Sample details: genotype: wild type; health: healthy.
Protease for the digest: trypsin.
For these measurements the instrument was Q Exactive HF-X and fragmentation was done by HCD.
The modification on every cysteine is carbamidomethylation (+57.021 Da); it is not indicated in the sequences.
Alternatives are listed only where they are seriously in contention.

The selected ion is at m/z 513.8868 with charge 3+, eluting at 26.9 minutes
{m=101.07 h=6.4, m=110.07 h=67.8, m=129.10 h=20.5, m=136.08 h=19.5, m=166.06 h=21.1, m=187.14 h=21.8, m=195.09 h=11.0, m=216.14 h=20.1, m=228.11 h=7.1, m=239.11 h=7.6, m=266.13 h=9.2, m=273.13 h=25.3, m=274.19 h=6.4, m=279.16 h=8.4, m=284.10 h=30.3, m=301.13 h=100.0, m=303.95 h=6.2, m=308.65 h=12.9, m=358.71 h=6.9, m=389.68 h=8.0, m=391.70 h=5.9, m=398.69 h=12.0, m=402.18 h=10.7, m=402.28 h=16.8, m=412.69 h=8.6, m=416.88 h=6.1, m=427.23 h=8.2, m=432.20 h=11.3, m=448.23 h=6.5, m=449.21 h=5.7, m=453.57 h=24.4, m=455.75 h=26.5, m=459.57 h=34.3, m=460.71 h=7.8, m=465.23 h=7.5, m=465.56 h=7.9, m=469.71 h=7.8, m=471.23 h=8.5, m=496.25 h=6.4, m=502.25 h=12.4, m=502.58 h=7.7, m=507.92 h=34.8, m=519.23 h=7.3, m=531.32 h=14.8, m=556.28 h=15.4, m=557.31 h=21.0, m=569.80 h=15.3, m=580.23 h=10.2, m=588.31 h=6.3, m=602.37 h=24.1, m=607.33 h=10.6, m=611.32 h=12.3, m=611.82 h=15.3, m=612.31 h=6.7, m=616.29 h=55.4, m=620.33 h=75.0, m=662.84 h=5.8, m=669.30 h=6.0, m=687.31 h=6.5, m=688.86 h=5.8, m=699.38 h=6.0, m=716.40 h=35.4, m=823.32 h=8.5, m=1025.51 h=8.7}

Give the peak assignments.
101.07: immonium Q, 110.07: immonium H, 266.13: b2, 308.65: y5++, 432.20: y3, 519.23: y4, 580.23: b5, 616.29: y5, 823.32: b7

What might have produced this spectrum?
HQGPCDQTPSPCR
Reliability: very strong

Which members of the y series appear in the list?
y3, y4 and y5.